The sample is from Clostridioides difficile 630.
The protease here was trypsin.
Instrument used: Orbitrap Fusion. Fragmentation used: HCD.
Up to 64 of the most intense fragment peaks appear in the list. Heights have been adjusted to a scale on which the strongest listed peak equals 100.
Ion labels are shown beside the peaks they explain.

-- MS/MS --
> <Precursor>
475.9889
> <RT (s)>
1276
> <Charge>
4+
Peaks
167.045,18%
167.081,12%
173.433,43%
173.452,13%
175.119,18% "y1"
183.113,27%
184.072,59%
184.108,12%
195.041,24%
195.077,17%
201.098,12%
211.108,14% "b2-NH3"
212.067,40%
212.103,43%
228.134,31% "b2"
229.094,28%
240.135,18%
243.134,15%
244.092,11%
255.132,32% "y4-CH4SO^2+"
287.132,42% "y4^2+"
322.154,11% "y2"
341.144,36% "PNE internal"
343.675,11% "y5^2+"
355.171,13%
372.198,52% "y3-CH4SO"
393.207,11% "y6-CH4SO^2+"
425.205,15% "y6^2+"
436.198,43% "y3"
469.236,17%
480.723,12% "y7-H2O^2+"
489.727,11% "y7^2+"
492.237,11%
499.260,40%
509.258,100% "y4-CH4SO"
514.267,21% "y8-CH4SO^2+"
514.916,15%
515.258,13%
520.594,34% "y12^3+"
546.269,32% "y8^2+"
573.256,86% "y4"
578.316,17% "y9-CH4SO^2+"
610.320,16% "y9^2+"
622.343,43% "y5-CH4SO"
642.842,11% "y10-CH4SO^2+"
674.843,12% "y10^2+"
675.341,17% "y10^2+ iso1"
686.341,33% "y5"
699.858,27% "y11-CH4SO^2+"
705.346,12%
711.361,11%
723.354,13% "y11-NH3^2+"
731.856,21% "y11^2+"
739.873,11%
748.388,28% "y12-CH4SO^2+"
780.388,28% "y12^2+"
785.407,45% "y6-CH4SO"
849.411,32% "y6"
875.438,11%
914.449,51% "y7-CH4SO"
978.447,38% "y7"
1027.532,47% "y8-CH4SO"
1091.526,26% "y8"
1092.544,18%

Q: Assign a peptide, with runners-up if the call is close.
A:
1. INNPNEKLEYLHNM(ox)R - 0.99

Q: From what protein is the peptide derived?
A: Glycosyltransferase (CD630_02400, Q18CX6), residues 584 to 598.

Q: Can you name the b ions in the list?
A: b2.